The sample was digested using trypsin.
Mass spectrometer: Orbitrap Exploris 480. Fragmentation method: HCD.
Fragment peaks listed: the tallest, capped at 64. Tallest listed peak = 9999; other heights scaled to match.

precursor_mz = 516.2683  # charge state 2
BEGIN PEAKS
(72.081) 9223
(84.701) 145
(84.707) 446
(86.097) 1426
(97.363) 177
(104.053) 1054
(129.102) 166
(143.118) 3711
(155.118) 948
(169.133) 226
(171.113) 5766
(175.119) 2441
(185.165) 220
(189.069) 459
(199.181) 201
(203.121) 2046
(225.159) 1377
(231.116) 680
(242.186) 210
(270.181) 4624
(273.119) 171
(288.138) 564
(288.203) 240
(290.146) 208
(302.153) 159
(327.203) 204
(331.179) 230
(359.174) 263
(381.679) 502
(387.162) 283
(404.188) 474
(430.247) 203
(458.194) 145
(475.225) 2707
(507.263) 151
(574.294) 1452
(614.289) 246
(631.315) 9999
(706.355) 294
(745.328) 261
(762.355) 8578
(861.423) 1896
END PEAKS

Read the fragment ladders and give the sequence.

From precursor m/z 516.2683 and charge 2+, the neutral mass comes to 1030.522 Da.

y series from the C-terminal end, starting value H2O + H+ (19.018):
y1 175.119: +156.101 = R
y2 290.146: +115.027 = D
y3 404.188: +114.042 = N
y4 475.225: +71.037 = A
y5 574.294: +99.069 = V
y6 631.315: +57.021 = G
y7 762.355: +131.040 = M
y8 861.423: +99.068 = V
From the final y ion to the whole peptide (MH+): 170.11 = a gap (could be A + V, or G + L/I, in either order)

b series, read from the N-terminus, beginning at a proton (1.007):
b2 171.113: +170.106 = a gap (could be A + V, or G + L/I, in either order)
b3 270.181: +99.068 = V

Reading, N- to C-terminus: {170.106}VMGVANDR (unresolved stretches are given as masses).

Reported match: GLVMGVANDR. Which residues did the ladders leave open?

The gap of 170.106 is GL, calculated 170.106.
Peptide mass: 1030.523 Da (calculated).

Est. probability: 99%
Ions assigned:
- Imm-V, 72.081
- Imm-L/I, 86.097
- Imm-M, 104.053
- a2, 143.118
- b2, 171.113
- y1, 175.119
- internal MG, 189.069
- internal VM-CO, 203.121
- internal VM, 231.116
- a3, 242.186
- b3, 270.181
- y2-NH3, 273.119
- internal VMG, 288.138
- y2, 290.146
- internal MGVA, 359.174
- y7 2+, 381.679
- y3-NH3, 387.162
- y3, 404.188
- y4, 475.225
- parent-H2O 2+, 507.263
- y5, 574.294
- y6-NH3, 614.289
- y6, 631.315
- y7-NH3, 745.328
- y7, 762.355
- y8, 861.423